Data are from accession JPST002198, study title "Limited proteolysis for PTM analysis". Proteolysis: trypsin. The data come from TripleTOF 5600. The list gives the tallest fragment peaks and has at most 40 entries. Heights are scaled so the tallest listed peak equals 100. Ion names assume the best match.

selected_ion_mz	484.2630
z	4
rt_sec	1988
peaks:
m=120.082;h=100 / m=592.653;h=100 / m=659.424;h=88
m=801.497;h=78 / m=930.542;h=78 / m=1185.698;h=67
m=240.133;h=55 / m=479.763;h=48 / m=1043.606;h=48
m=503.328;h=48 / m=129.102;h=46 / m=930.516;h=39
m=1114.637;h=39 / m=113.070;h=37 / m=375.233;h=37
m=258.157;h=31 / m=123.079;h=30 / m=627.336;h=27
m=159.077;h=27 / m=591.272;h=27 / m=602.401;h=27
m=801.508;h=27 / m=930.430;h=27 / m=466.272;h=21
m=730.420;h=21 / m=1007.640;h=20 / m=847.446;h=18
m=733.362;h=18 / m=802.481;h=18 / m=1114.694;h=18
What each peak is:
120.082  imm F
159.077  b2
375.233  y3
479.763  precursor-H2O^4
503.328  y4
592.653  y17^3
602.401  y5
659.424  y6
801.497  y8
930.542  y9
1043.606  y10
1114.637  y11
1185.698  y12
Putative peptide: GTADEKFAALEAAGVKTVR (confidence 0.99)
Modifications: none | Molecular formula: C84H140N24O28 | Calculated monoisotopic mass: 1933.0269 Da | Precursor mass error: -2.1 ppm | Matched intensity: 62% | Backbone bonds with an ion: 10 of 18 | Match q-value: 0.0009 | Protein match: Succinate--CoA ligase [ADP-forming] subunit alpha (sucD, P0AGF1) | Protein positions: 257-275 | Measured neutral mass: 1933.023 Da